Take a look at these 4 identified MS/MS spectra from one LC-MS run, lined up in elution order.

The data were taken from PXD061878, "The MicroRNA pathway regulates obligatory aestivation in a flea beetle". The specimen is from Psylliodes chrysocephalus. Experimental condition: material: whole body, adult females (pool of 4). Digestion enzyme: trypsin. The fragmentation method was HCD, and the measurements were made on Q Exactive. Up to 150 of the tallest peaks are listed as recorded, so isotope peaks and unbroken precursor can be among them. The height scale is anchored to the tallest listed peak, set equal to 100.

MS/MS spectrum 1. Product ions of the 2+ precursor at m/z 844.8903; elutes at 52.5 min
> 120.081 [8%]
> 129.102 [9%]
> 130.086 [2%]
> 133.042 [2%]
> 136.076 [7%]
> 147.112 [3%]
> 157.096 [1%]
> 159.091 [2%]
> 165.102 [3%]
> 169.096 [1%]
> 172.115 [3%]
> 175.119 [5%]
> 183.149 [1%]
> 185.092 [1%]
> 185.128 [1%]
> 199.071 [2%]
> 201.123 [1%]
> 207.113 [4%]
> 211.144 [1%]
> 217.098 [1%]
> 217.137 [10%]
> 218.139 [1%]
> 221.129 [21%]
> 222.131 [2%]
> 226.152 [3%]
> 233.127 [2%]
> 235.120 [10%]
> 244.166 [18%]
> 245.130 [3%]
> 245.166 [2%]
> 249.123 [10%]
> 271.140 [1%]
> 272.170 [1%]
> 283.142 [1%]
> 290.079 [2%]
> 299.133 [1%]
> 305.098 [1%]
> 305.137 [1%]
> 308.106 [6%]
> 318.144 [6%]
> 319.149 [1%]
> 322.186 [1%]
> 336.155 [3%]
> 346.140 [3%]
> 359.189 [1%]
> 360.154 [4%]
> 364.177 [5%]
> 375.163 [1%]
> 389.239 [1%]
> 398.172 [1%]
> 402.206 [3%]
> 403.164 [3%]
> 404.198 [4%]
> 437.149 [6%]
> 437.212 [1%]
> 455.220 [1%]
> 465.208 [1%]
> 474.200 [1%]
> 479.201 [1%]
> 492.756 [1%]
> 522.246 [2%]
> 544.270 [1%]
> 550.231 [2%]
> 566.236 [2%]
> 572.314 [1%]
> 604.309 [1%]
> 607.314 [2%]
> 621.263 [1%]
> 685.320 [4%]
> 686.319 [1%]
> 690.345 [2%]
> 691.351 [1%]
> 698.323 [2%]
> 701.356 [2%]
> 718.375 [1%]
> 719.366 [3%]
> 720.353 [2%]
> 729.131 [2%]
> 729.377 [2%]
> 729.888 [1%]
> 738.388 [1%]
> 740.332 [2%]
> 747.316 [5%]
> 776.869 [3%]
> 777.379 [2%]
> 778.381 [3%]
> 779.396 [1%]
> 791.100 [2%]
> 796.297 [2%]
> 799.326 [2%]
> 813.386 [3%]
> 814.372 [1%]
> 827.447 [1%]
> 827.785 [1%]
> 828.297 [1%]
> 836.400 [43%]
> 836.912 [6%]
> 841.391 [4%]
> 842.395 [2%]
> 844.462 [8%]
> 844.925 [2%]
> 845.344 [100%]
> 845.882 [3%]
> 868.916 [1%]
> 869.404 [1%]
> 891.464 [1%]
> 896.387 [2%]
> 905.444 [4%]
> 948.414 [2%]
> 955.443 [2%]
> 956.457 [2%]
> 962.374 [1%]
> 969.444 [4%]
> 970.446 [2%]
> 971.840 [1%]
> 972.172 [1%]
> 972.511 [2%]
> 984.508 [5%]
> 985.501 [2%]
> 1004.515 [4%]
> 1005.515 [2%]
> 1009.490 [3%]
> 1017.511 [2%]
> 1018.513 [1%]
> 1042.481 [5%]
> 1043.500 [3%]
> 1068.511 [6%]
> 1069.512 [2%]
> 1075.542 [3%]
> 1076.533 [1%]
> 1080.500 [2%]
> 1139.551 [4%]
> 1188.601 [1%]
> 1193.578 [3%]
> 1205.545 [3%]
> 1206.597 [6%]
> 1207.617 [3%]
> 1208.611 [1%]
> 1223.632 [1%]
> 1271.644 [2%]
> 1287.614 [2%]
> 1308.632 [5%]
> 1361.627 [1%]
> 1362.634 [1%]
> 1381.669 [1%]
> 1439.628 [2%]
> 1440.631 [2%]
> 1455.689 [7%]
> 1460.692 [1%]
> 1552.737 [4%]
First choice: FC[Carbamidomethyl]ELAVQTGM[Oxidation]DVFR, probability 90%
Annotated peaks: 175.119 -> y1, 322.186 -> y2, 740.332 -> y6, 841.391 -> y7, 969.444 -> y8, 1068.511 -> y9, 1139.551 -> y10, 1381.669 -> y12, 308.106 -> b2, 437.149 -> b3, 550.231 -> b4, 621.263 -> b5, 905.444 -> y8-CH4SO, 1004.515 -> y9-CH4SO, 120.081 -> immonium F, 133.042 -> immonium C(cam), 842.395 -> y7 M+1, 970.446 -> y8 M+1, 1005.515 -> y9-CH4SO M+1, 1069.512 -> y9 M+1
Probably co-isolated: TFSFYSNGVYYDPK, 2+, precursor 844.39. Ions: 147.112 -> y1, 244.166 -> y2, 249.123 -> b2, 336.155 -> b3, 685.320 -> y5, 1042.481 -> y9, 1205.545 -> y10

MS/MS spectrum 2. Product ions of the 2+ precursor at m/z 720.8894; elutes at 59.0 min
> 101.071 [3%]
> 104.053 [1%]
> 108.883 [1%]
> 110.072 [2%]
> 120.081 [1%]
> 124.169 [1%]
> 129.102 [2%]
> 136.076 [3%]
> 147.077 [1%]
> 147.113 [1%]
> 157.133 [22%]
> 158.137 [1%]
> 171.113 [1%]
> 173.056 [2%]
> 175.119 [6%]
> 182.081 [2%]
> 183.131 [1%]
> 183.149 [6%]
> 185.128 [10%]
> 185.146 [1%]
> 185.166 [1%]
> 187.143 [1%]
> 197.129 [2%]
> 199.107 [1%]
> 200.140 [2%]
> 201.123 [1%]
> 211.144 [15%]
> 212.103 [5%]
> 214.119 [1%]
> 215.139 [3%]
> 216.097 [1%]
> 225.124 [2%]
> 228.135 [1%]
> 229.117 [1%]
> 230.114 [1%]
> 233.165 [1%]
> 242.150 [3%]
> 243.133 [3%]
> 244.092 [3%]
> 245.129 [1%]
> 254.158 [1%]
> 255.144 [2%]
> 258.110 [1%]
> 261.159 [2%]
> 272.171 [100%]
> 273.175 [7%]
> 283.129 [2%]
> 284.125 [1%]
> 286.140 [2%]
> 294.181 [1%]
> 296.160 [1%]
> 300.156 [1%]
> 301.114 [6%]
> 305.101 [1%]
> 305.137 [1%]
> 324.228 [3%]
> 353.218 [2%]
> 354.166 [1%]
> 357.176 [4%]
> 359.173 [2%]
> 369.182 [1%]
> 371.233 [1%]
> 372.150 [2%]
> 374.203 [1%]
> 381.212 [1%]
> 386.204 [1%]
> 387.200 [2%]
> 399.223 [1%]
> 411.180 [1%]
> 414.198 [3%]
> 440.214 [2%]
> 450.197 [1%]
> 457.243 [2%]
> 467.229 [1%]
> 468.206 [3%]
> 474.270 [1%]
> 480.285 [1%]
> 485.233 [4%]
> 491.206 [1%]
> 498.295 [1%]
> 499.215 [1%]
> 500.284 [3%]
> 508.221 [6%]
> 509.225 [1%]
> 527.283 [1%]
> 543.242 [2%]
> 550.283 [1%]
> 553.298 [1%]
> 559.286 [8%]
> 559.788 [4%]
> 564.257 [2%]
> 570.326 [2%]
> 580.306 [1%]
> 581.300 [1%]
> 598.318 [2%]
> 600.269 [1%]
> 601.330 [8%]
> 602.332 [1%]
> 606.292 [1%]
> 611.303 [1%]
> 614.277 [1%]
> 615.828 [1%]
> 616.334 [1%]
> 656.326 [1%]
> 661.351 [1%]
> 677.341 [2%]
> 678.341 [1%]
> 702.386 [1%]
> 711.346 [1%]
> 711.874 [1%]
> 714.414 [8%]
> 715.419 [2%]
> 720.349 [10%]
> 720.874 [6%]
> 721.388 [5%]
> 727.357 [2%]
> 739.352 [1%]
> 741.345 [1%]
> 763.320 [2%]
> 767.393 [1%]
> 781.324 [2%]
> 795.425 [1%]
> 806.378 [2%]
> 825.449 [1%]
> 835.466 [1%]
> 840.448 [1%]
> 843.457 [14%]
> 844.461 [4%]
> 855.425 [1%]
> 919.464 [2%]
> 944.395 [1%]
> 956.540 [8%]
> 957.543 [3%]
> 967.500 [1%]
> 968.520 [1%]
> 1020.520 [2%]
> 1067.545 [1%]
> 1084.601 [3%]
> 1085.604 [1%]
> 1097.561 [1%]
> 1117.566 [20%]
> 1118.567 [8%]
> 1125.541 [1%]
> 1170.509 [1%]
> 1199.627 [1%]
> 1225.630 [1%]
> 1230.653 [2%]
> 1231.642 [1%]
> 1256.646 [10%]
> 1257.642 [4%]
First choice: AIGDQLELTLDPR, probability 99%
Annotated peaks: 175.119 -> y1, 272.171 -> y2, 387.200 -> y3, 500.284 -> y4, 601.330 -> y5, 714.414 -> y6, 843.457 -> y7, 956.540 -> y8, 1084.601 -> y9, 1199.627 -> y10, 1256.646 -> y11, 185.128 -> b2, 242.150 -> b3, 357.176 -> b4, 485.233 -> b5, 598.318 -> b6, 727.357 -> b7, 840.448 -> b8, 255.144 -> y2-NH3, 825.449 -> y7-H2O, 467.229 -> b5-H2O, 468.206 -> b5-NH3, 580.306 -> b6-H2O, 157.133 -> a2, 457.243 -> a5, 570.326 -> a6, 171.113 -> internal-IG, 173.056 -> internal-GD, 187.143 -> internal-LT-CO, 197.129 -> internal-LT-H2O, 201.123 -> internal-LD-CO, 215.139 -> internal-LT, 216.097 -> internal-DQ-CO, 225.124 -> internal-LE-H2O, 229.117 -> internal-LD, 243.133 -> internal-LE, 244.092 -> internal-DQ, 286.140 -> internal-IGD, 301.114 -> internal-GDQ, 414.198 -> internal-IGDQ, 101.071 -> immonium Q, 158.137 -> a2 M+1, 273.175 -> y2 M+1, 602.332 -> y5 M+1, 715.419 -> y6 M+1, 844.461 -> y7 M+1, 957.543 -> y8 M+1, 1085.604 -> y9 M+1, 1257.642 -> y11 M+1

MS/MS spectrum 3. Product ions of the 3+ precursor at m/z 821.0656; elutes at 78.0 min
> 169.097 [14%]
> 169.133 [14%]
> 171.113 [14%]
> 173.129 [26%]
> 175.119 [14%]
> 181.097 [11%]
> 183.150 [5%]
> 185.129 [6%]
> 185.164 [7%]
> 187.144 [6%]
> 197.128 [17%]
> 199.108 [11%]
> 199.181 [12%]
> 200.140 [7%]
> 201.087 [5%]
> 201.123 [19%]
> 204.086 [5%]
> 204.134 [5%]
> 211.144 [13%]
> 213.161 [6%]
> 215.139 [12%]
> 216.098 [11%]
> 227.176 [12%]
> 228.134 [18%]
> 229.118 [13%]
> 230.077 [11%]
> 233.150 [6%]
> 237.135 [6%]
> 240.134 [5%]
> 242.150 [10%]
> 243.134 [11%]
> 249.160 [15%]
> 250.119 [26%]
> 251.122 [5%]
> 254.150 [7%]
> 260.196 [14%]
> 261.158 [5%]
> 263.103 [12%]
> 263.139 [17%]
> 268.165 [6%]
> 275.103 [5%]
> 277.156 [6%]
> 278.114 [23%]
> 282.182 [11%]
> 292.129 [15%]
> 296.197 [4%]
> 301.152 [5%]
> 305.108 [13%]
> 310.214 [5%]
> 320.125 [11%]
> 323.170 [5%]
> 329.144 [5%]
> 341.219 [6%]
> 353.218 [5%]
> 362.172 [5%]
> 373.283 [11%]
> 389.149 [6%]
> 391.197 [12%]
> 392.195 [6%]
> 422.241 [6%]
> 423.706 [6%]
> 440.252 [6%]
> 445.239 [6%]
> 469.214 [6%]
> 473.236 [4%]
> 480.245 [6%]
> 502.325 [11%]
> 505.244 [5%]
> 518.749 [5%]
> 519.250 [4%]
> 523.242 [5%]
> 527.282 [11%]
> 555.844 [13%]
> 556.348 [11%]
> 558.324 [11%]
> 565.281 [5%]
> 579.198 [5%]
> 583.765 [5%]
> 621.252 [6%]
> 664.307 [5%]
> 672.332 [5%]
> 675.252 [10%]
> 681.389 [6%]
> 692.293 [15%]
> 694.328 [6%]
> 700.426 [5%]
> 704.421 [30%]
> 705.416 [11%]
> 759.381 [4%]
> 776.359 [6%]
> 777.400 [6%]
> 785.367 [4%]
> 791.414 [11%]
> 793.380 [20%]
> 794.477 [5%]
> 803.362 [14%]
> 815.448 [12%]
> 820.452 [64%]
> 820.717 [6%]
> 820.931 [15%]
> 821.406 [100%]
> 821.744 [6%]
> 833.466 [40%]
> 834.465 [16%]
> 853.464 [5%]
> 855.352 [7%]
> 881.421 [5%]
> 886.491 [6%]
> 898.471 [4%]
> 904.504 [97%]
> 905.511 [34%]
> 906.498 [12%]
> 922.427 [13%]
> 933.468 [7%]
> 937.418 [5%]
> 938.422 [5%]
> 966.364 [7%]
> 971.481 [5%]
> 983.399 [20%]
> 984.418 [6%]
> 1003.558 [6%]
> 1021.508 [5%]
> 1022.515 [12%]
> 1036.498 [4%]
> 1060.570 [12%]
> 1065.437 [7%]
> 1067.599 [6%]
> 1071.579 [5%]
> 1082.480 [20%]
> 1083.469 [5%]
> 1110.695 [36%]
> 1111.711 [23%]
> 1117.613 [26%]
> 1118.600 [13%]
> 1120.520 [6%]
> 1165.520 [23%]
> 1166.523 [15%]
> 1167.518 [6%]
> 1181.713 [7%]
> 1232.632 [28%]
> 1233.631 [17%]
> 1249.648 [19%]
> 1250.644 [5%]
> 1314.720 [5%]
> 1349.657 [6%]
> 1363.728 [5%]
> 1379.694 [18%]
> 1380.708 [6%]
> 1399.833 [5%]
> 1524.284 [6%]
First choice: YLDNDAYQVFDGGVAETTELLK, probability 99%
Annotated peaks: 260.196 -> y2, 373.283 -> y3, 187.144 -> y3(2+), 502.325 -> y4, 704.421 -> y6, 833.466 -> y7, 904.504 -> y8, 1003.558 -> y9, 1060.570 -> y10, 1117.613 -> y11, 1232.632 -> y12, 1379.694 -> y13, 277.156 -> b2, 621.252 -> b5, 692.293 -> b6, 855.352 -> b7, 983.399 -> b8, 1082.480 -> b9, 815.448 -> y7-H2O, 886.491 -> y8-H2O, 675.252 -> b6-NH3, 1065.437 -> b9-NH3, 249.160 -> a2, 228.134 -> internal-GVA, 230.077 -> internal-DGG, 320.125 -> internal-FDG, 329.144 -> internal-DGGV, 362.172 -> internal-VFD, 391.197 -> internal-YQV, 834.465 -> y7 M+1, 905.511 -> y8 M+1, 1233.631 -> y12 M+1, 1380.708 -> y13 M+1

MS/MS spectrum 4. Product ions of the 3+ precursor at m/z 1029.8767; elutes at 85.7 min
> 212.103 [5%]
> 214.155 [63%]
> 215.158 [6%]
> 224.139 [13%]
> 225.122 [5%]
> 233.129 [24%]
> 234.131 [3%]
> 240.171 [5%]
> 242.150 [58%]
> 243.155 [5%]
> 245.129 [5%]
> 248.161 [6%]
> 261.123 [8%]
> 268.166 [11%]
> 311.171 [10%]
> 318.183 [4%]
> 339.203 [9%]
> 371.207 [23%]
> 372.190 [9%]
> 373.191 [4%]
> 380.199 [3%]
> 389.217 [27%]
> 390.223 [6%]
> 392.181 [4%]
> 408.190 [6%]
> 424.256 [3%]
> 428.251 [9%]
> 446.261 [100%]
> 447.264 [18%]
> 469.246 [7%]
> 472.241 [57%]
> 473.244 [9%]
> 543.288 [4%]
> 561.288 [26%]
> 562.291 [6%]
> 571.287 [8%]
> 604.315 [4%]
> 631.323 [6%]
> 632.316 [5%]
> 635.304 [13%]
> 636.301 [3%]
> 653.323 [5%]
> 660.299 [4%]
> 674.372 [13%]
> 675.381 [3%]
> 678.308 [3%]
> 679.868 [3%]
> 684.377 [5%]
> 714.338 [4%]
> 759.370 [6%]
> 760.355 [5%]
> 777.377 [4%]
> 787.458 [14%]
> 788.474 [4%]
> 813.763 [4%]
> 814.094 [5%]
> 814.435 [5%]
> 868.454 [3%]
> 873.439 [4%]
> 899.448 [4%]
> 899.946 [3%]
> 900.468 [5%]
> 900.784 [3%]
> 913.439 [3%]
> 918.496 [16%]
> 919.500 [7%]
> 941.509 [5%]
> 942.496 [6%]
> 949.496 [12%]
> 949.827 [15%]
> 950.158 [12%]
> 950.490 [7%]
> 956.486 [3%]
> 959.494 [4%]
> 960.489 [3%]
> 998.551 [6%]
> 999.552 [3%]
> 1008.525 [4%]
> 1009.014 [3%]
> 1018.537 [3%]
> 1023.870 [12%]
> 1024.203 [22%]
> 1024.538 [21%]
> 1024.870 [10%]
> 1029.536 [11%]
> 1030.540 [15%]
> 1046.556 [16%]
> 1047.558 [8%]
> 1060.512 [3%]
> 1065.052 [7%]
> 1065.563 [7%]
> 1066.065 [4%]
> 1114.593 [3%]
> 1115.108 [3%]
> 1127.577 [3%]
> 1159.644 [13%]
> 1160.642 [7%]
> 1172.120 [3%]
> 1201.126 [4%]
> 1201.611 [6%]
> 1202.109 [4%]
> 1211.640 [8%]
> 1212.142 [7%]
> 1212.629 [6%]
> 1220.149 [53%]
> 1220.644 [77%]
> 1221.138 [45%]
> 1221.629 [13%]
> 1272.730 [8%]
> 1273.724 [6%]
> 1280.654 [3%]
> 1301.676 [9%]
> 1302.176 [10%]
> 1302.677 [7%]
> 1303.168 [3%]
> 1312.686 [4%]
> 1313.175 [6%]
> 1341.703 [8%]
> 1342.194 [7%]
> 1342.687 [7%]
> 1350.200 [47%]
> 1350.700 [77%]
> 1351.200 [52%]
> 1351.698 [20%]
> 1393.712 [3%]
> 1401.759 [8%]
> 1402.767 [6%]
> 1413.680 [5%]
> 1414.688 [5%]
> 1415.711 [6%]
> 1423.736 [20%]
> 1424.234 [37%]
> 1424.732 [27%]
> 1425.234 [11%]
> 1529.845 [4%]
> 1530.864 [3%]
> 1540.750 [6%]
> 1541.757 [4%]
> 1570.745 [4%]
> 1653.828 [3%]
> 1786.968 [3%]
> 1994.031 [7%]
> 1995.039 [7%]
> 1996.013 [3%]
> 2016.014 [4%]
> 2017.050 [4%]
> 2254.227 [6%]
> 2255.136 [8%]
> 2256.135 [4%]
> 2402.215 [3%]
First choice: QIFPYPNVLNDEQKELLQMLIDPTTK, probability 99%
Annotated peaks: 248.161 -> y2, 446.261 -> y4, 561.288 -> y5, 674.372 -> y6, 787.458 -> y7, 918.496 -> y8, 1046.556 -> y9, 1159.644 -> y10, 1272.730 -> y11, 1401.759 -> y12, 1529.845 -> y13, 1786.968 -> y15, 2016.014 -> y17, 1008.525 -> y17(2+), 1065.052 -> y18(2+), 1114.593 -> y19(2+), 1220.149 -> y21(2+), 1350.200 -> y23(2+), 1423.736 -> y24(2+), 949.496 -> y24(3+), 242.150 -> b2, 389.217 -> b3, 959.494 -> b8, 1301.676 -> b11, 428.251 -> y4-H2O, 543.288 -> y5-H2O, 900.468 -> y8-H2O, 942.496 -> y16-H2O(2+), 1211.640 -> y21-NH3(2+), 1341.703 -> y23-NH3(2+), 224.139 -> b2-H2O, 225.122 -> b2-NH3, 371.207 -> b3-H2O, 372.190 -> b3-NH3, 469.246 -> b4-NH3, 631.323 -> b5-H2O, 632.316 -> b5-NH3, 1413.680 -> b12-NH3, 1540.750 -> b13-H2O, 899.448 -> b15-H2O(2+), 956.486 -> b16-NH3(2+), 1312.686 -> b22-H2O(2+), 214.155 -> a2, 1023.870 -> prec-H2O(3+), 212.103 -> internal-PN, 233.129 -> internal-PY-CO, 245.129 -> internal-FP, 261.123 -> internal-PY, 311.171 -> internal-PNV, 373.191 -> internal-LQM, 408.190 -> internal-FPY, 424.256 -> internal-PNVL, 473.244 -> internal-MLID, 571.287 -> internal-PYPNV, 653.323 -> internal-PNVLND, 215.158 -> a2 M+1, 234.131 -> internal-PY-CO M+1, 243.155 -> b2 M+1, 390.223 -> b3 M+1, 447.264 -> y4 M+1, 562.291 -> y5 M+1, 675.381 -> y6 M+1, 899.946 -> b15-H2O(2+) M+1, 919.500 -> y8 M+1, 949.827 -> y24(3+) M+1, 950.158 -> y24(3+) M+2, 950.490 -> y24(3+) M+3, 960.489 -> b8 M+1, 1024.203 -> prec-H2O(3+) M+1, 1024.538 -> prec-H2O(3+) M+2, 1024.870 -> prec-H2O(3+) M+3, 1047.558 -> y9 M+1, 1065.563 -> y18(2+) M+1, 1066.065 -> y18(2+) M+2, 1160.642 -> y10 M+1, 1212.142 -> y21-NH3(2+) M+1, 1220.644 -> y21(2+) M+1, 1221.138 -> y21(2+) M+2, 1273.724 -> y11 M+1, 1302.677 -> b11 M+1, 1342.194 -> y23-NH3(2+) M+1, 1342.687 -> y23-NH3(2+) M+2, 1350.700 -> y23(2+) M+1, 1351.200 -> y23(2+) M+2, 1351.698 -> y23(2+) M+3, 1402.767 -> y12 M+1, 1414.688 -> b12-NH3 M+1, 1424.234 -> y24(2+) M+1, 1424.732 -> y24(2+) M+2, 1425.234 -> y24(2+) M+3, 1541.757 -> b13-H2O M+1